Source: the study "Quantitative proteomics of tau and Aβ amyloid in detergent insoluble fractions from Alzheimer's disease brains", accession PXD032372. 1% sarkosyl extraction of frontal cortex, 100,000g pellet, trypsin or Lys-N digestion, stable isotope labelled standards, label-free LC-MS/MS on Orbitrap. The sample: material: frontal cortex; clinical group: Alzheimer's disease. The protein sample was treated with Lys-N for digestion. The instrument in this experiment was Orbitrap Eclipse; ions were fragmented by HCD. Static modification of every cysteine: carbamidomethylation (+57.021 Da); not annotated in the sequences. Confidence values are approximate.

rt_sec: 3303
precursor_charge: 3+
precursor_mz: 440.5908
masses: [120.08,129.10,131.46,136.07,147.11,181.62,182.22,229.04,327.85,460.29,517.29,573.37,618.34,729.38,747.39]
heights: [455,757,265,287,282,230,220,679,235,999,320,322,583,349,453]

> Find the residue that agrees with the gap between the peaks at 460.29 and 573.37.
The interval measures 113.08 and matches leucine or isoleucine (L/I), residue mass 113.08.

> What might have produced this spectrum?
#1 KALFLETEQLK (99%)

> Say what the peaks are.
120.08 imm F
129.10 y_1-H2O
147.11 y_1
460.29 b_4
517.29 y_4
573.37 b_5
618.34 y_5
729.38 y_6-H2O
747.39 y_6

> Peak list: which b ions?
b4 and b5.

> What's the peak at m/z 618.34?
For m/z 618.34, the assignment is y_5: the last 5 residues (TEQLK), charge 1+.